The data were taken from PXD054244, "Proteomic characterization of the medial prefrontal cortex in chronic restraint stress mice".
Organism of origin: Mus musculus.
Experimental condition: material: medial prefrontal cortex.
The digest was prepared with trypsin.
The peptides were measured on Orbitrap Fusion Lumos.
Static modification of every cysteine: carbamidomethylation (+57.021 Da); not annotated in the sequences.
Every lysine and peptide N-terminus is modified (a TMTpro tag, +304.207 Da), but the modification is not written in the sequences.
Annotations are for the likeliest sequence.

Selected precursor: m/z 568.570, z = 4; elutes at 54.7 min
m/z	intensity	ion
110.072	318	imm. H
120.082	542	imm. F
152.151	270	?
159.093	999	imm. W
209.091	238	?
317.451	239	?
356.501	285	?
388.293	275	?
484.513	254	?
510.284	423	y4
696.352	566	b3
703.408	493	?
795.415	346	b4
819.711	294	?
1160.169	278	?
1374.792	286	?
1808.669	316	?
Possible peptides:
1) FEDVWIVSGPLTLPHTR (prob. 60%)
2) anything else (prob. 40%)
Observed mass: 2270.251 Da